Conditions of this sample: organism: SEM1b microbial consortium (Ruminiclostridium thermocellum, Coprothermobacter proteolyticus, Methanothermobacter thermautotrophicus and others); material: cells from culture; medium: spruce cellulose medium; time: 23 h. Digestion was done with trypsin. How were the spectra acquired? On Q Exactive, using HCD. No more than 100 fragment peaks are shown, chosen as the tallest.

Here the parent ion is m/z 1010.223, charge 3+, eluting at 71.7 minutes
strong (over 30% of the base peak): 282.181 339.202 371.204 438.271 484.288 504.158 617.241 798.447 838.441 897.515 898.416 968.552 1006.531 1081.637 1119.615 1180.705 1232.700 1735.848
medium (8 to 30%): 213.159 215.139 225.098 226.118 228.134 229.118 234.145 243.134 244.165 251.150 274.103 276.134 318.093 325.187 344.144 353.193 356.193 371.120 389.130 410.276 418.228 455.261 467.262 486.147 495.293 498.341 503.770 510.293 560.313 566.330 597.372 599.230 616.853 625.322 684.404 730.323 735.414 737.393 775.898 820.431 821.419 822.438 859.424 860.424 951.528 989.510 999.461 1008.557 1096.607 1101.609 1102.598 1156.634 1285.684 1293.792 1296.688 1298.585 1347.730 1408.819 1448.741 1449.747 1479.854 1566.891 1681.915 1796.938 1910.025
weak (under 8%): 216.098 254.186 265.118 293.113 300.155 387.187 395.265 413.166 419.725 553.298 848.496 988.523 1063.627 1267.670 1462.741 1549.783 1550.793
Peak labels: y2 +SK (234.145), y3 +H (371.204), y4 +I (484.288), y5 +I (597.372), y6 +S (684.404), y7 +N (798.447), y8 +V (897.515), y9 +A (968.552), y10 +L (1081.637), y11 +V (1180.705), y12 +I (1293.792), y13 +D (1408.819), y14 +A (1479.854), y15 +S (1566.891), y16 +D (1681.915), y17 +D (1796.938), y18 +I (1910.025), y25^2 (1267.670), b3 +PAI (282.181), b4 +G (339.202), b5 +V (438.271), b6 +G (495.293), b7 +A (566.330), b9 +GN (737.393), b10 +T (838.441), b12 +PA (1006.531), b13 +I (1119.615), b14 +I (1232.700), b15 +D (1347.730), b16 +D (1462.741), b17 +S (1549.783), b19 +AD (1735.848), y3-H2O (353.193), y4-NH3 (467.262), y9-NH3 (951.528), y10-H2O (1063.627), b10-H2O (820.431), b10-NH3 (821.419), b12-H2O (988.523), b12-NH3 (989.510), b13-H2O (1101.609), b13-NH3 (1102.598), a3 (254.186), a5 (410.276), internal IV (213.159), internal NT (216.098), internal HS (225.098), internal VGA (228.134), internal ID (229.118), internal IH (251.150), internal DSA (274.103), internal ADI (300.155), internal DDS (318.093), internal IDD (344.144), internal SADI (387.187), internal DDSA (389.130), internal PAII (395.265), internal PAIID (510.293), internal PAIIDD (625.322), b17 iso1 (1550.793)
Peptide call: PAIGVGAGNTPAIIDDSADIVLAVNSIIHSK
Certainty: almost certain
PTMs: none
Molecular formula: C133H222N36O44
Monoisotopic mass: 3027.6241 Da
Intensity explained: 74%
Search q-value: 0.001
Protein: Aldehyde-alcohol dehydrogenase (Cthe_0423, A3DCI2)
Species: Acetivibrio thermocellus
Order taken from the database: P1-I3, G8-N9, P11-A12, S30-K31